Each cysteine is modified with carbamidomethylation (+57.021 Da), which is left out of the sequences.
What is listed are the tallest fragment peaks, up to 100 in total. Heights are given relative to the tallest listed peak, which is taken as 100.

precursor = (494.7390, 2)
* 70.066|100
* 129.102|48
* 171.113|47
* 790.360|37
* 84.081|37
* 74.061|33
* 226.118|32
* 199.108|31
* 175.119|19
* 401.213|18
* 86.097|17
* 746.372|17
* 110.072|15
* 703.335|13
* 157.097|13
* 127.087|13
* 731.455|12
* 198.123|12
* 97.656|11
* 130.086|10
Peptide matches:
#1 TPSSSQPER (prob. 0.99)
Modified residues: none | Matched intensity: 64% | Bonds covered: 4 of 8 | From protein: U4/U6 small nuclear ribonucleoprotein Prp3 (PRPF3, O43395) | Position in protein: 172-180 | Measured neutral mass: 987.463 Da | Residues the ladder does not order: T1-P2, S4-Q6, P7-E8
Assigned peaks: 175.119 -> y(1), 401.213 -> y(3), 703.335 -> y(6), 790.360 -> y(7), 199.108 -> b(2), 74.061 -> a(1), 171.113 -> a(2), 198.123 -> int. QP-CO, 226.118 -> int. QP, 70.066 -> immonium P

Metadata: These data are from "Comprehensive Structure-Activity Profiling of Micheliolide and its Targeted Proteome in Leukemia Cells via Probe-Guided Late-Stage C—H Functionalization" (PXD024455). This sample is of Homo sapiens origin. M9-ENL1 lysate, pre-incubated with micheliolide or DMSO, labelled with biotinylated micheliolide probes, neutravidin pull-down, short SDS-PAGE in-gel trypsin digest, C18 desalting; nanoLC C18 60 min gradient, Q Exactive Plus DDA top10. The sample: strain: M9-ENL1; material: cell lysate; extract: neutravidin pull-down with biotinylated micheliolide probe. The digest was prepared with trypsin. Data were collected with HCD fragmentation on Q Exactive Plus.